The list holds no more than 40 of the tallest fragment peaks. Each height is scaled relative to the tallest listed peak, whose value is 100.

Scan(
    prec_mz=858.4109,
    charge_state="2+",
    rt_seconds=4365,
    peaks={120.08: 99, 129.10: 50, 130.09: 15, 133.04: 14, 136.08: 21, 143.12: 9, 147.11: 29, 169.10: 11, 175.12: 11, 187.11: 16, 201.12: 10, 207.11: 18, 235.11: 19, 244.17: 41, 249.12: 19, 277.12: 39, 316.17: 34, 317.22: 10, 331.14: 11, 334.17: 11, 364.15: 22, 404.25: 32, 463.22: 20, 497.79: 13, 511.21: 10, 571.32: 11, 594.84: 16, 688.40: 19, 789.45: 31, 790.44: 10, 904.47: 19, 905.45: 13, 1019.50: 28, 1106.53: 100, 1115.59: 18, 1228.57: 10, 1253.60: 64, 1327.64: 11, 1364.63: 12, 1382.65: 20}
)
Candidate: VSFEFSDDTGNISGLK
P(correct): 0.99
PTMs: none
Molecular formula: C75H114N18O28
Precursor error: +1.3 ppm
Explained intensity: 78%
Neutral mass: 1714.807 Da
Order taken from the database: V1-S2, G10-I12, G14-L15
What each peak is:
120.08: imm(F)
129.10: y1-H2O
130.09: y1-NH3
147.11: y1
169.10: b2-H2O
187.11: b2
201.12: internal IS
207.11: internal SF-CO
235.11: internal SF
249.12: internal FE-CO
277.12: internal FE
316.17: b3-H2O
317.22: y3
334.17: b3
364.15: internal SFE
404.25: y4
463.22: b4
511.21: internal SFEF
688.40: y7
789.45: y8
904.47: y9
1019.50: y10
1106.53: y11
1253.60: y12
1364.63: y13-H2O
1382.65: y13

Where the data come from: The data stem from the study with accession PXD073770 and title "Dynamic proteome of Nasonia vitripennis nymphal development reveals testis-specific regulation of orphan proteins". The sample material stems from Nasonia vitripennis. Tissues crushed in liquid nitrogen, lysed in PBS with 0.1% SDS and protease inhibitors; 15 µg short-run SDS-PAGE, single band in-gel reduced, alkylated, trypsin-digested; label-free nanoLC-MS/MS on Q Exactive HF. Protease for the digest: trypsin. The data come from Q Exactive HF.